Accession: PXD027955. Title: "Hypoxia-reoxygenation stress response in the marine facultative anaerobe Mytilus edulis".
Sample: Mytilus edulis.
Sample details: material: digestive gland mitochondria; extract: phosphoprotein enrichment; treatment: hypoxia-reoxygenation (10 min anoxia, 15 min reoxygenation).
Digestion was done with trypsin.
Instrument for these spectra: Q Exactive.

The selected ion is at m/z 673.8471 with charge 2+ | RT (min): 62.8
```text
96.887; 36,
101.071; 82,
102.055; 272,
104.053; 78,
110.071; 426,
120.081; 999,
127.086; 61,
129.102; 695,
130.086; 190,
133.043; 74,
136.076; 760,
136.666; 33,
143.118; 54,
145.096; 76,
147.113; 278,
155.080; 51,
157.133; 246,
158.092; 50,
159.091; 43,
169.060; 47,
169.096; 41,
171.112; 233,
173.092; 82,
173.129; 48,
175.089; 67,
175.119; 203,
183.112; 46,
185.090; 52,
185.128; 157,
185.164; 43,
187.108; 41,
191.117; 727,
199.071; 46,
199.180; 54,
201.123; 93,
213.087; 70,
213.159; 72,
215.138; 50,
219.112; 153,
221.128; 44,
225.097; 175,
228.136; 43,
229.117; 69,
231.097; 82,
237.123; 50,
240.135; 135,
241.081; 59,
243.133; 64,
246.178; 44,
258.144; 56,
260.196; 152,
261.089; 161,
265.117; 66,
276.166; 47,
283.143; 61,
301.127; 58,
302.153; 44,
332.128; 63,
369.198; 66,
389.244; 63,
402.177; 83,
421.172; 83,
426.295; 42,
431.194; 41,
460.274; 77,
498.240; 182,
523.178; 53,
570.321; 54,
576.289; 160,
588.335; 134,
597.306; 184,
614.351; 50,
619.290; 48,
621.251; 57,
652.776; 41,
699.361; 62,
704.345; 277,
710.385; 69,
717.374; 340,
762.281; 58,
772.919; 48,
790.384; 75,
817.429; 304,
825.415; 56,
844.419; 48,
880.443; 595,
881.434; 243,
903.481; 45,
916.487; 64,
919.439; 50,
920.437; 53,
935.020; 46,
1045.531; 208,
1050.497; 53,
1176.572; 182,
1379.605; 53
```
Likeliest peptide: VAMEVLQYHTR - 99%
Theoretical neutral mass: 1345.6813 Da
Mass error: -1.2 ppm
Share of listed intensity explained: 29%
Cleavages seen: 8 of 10
Neutral mass: 1345.680 Da
Order not shown by the fragments: V1-A2, Y8-H9
Fragment assignments: 136.08: immonium Y; 110.07: immonium H; 817.43: y6; 704.35: y5; 102.06: immonium E; 171.11: b2; 1045.53: y8; 175.12: y1; 1176.57: y9; 576.29: y4; 402.18: internal YHT; 101.07: immonium Q; 104.05: immonium M; 916.49: y7; 332.13: internal AME; 143.12: a2; 158.09: y1-NH3; 276.17: y2; 302.15: b3; 431.19: b4